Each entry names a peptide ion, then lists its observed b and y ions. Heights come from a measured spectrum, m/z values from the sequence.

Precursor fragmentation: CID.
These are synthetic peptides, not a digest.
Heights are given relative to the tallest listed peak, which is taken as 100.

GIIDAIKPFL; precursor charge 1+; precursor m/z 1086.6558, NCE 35
* (376.223) 7.0 y3
* (399.224) 8.0 b4
* (470.261) 96.0 b5
* (504.318) 47.0 y4
* (583.345) 100.0 b6
* (617.402) 7.0 y5
* (688.439) 16.0 y6
* (711.440) 9.0 b7
* (803.466) 7.0 y7
* (808.493) 13.0 b8
* (916.550) 5.0 y8
* (955.561) 30.0 b9

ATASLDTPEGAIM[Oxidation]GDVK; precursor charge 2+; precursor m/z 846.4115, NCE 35
* (246.181) 2.0 y2
* (331.161) 2.0 b4
* (418.230) 5.0 y4
* (444.245) 5.0 b5
* (559.272) 8.0 b6
* (565.265) 13.0 y5
* (624.792) 12.0 y12^2
* (660.320) 22.0 b7
* (678.349) 10.0 y6
* (681.334) 1.0 y13^2
* (724.851) 6.0 y14^2
* (749.386) 3.0 y7
* (760.369) 7.0 y15^2
* (806.408) 14.0 y8
* (886.415) 4.0 b9
* (935.450) 3.0 y9
* (943.437) 1.0 b10
* (1014.474) 5.0 b11
* (1032.503) 100.0 y10
* (1127.558) 6.0 b12
* (1133.551) 29.0 y11
* (1248.578) 33.0 y12
* (1274.593) 4.0 b13
* (1361.662) 4.0 y13
* (1446.642) 5.0 b15
* (1448.694) 2.0 y14
* (1545.710) 5.0 b16

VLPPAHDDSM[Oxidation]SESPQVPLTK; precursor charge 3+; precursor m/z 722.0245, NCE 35
* (213.160) 3.1 b2
* (391.742) 10.8 y7^2
* (435.258) 6.2 y8^2
* (458.297) 30.8 y4
* (543.295) 3.1 y10^2
* (557.366) 3.1 y5
* (583.761) 1.5 b11^2
* (648.282) 6.2 b12^2
* (691.798) 13.9 b13^2
* (782.477) 15.4 y7
* (804.354) 1.5 b15^2
* (845.415) 6.2 b8
* (853.888) 33.8 b16^2
* (869.509) 12.3 y8
* (927.931) 4.6 y17^2
* (958.957) 3.1 b18^2
* (976.457) 100.0 y18^2
* (1009.480) 6.2 b19^2
* (1295.557) 1.5 b12
* (1382.589) 1.5 b13

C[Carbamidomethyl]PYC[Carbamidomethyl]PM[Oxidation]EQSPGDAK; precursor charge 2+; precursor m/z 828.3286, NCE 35
* (258.091) 1.1 b2
* (333.177) 2.2 y3
* (390.198) 1.1 y4
* (421.154) 29.3 b3
* (487.251) 29.3 y5
* (489.713) 5.4 y9^2
* (538.240) 16.3 y10^2
* (574.283) 19.6 y6
* (581.185) 29.3 b4
* (618.255) 6.5 y11^2
* (678.237) 1.1 b5
* (699.787) 17.4 y12^2
* (702.342) 6.5 y7
* (748.313) 12.0 y13^2
* (954.315) 7.6 b7
* (978.420) 2.2 y9
* (1075.472) 100.0 y10
* (1082.374) 8.7 b8
* (1169.406) 15.2 b9
* (1235.503) 29.3 y11
* (1398.566) 7.6 y12
* (1438.507) 22.8 b12
* (1509.544) 3.3 b13

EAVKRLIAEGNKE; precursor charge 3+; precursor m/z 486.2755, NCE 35
* (148.060) 15.1 y1
* (201.087) 6.1 b2
* (276.155) 3.0 y2
* (405.763) 3.0 b7^2
* (428.250) 9.1 b4
* (437.237) 69.7 y8^2
* (441.282) 6.1 b8^2
* (447.220) 18.2 y4
* (505.803) 6.1 b9^2
* (515.288) 15.1 y9^2
* (534.314) 9.1 b10^2
* (576.262) 9.1 y5
* (579.336) 27.3 y10^2
* (591.336) 66.7 b11^2
* (628.870) 48.5 y11^2
* (647.299) 57.6 y6
* (655.383) 100.0 b12^2
* (664.388) 9.1 y12^2
* (697.436) 6.1 b6
* (760.384) 3.0 y7

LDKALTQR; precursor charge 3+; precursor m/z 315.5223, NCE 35
* (175.119) 1.0 y1
* (202.616) 5.0 y3^2
* (229.118) 5.0 b2
* (271.171) 6.0 b5^2
* (303.178) 17.0 y2
* (321.695) 2.0 b6^2
* (358.724) 23.0 y6^2
* (404.225) 13.0 y3
* (416.238) 100.0 y7^2
* (428.250) 2.0 b4
* (517.309) 1.0 y4
* (541.334) 2.0 b5
* (588.346) 2.0 y5

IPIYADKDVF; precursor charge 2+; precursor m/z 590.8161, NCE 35
* (211.144) 11.0 b2
* (265.155) 3.0 y2
* (324.228) 6.0 b3
* (458.742) 5.0 b8^2
* (485.748) 5.0 y8^2
* (487.292) 5.0 b4
* (508.277) 51.0 y4
* (534.274) 100.0 y9^2
* (558.329) 12.0 b5
* (623.304) 6.0 y5
* (673.356) 4.0 b6
* (694.341) 20.0 y6
* (801.451) 4.0 b7
* (857.404) 33.0 y7
* (916.477) 8.0 b8
* (970.488) 19.0 y8
* (1015.546) 27.0 b9
* (1067.541) 8.0 y9

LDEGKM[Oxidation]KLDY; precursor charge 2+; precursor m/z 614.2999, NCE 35
* (182.081) 6.0 y1
* (229.118) 10.0 b2
* (297.108) 11.0 y2
* (358.161) 5.0 b3
* (409.707) 12.0 b7^2
* (415.182) 3.0 b4
* (435.723) 4.0 y7^2
* (466.250) 15.0 b8^2
* (500.244) 43.0 y8^2
* (523.763) 100.0 b9^2
* (538.287) 4.0 y4
* (543.277) 8.0 b5
* (557.758) 16.0 y9^2
* (685.323) 8.0 y5
* (690.313) 2.0 b6
* (813.417) 3.0 y6
* (818.408) 11.0 b7
* (870.439) 11.0 y7
* (931.492) 12.0 b8
* (999.482) 4.0 y8
* (1046.519) 11.0 b9
* (1114.509) 1.0 y9

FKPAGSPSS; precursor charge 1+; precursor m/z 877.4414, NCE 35
* (290.135) 6.0 y3
* (434.188) 2.0 y5
* (501.282) 3.0 b5
* (505.225) 2.0 y6
* (588.314) 20.0 b6
* (602.278) 100.0 y7
* (685.367) 4.0 b7
* (730.373) 4.0 y8
* (772.399) 21.0 b8

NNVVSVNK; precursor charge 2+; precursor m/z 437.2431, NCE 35
* (229.093) 38.0 b2
* (261.156) 6.0 y2
* (328.162) 81.0 b3
* (360.224) 5.0 y3
* (380.222) 13.0 y7^2
* (427.230) 13.0 b4
* (447.256) 31.0 y4
* (514.262) 2.0 b5
* (546.325) 100.0 y5
* (613.330) 3.0 b6
* (645.393) 46.0 y6
* (727.373) 2.0 b7
* (759.436) 2.0 y7

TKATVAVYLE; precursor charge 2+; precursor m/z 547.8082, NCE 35
* (230.150) 4.0 b2
* (261.145) 18.0 y2
* (301.187) 2.0 b3
* (402.235) 7.0 b4
* (417.740) 8.0 b8^2
* (424.208) 64.0 y3
* (474.282) 19.0 b9^2
* (497.284) 3.0 y9^2
* (501.303) 31.0 b5
* (523.276) 13.0 y4
* (572.340) 17.0 b6
* (594.313) 20.0 y5
* (671.409) 100.0 b7
* (693.382) 6.0 y6
* (794.429) 2.0 y7
* (834.472) 39.0 b8
* (865.467) 9.0 y8
* (947.556) 36.0 b9